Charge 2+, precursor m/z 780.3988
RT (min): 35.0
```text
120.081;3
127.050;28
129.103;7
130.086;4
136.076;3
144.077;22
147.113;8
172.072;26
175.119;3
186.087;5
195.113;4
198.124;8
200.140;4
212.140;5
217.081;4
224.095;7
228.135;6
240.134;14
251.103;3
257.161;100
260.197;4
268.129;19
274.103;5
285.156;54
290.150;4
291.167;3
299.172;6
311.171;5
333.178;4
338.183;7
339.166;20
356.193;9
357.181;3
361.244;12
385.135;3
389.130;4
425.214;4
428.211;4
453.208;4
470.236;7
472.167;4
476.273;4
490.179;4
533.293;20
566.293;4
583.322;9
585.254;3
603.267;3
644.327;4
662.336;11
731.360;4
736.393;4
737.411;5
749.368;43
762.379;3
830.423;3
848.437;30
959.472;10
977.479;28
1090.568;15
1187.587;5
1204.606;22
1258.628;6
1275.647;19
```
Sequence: [Carbamidomethyl]-NLANLEVSEGDTIK
Confidence in the match: tentative
Ions assigned:
ion	m/z
a2	257.161
b2	285.156
y7	749.368
y8	848.437
y9	977.479
b1	172.072
y11	1204.606
a1	144.077
y5	533.293
b3-NH3	339.166
y12	1275.647
b2-NH3	268.129
y10	1090.568
y3	361.244
y6	662.336
y9-H2O	959.472
b3	356.193
b5	583.322
y1	147.113
b3-H2O	338.183
y1-H2O	129.103
b4	470.236
internal-LAN	299.172
y12-NH3	1258.628
internal-NL	228.135
internal-AN	186.087
internal-SEG	274.103
y11-NH3	1187.587
y7-H2O	731.360
b4-NH3	453.208
internal-SEGD	389.130
y2	260.197
internal-ANLE	428.211
internal-SE	217.081
y1-NH3	130.086
y6-H2O	644.327
b5-NH3	566.293
y4	476.273
internal-NL-CO	200.140
y8-H2O	830.423

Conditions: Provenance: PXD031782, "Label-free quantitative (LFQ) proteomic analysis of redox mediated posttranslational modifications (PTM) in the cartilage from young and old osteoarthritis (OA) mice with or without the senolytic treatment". Organism(s): Mus musculus. The study asks whether intra-articular senolytic treatment (UBX0101, a p53/MDM2 interaction inhibitor) changes oxidative post-translational modifications (advanced glycation and lipoxidation end products) and protein abundance in knee joint cartilage of young and aged mice with surgically induced osteoarthritis. Young (10 week) and aged (19 month) male mice received anterior cruciate ligament transection and then vehicle or UBX0101 injections, and cartilage proteins were analysed by label-free proteomics. Sample conditions: strain: C57BL/6; material: knee joint cartilage; health: osteoarthritis (anterior cruciate ligament transection). The proteins underwent trypsin digestion. Mass spectrometer: Q Exactive HF.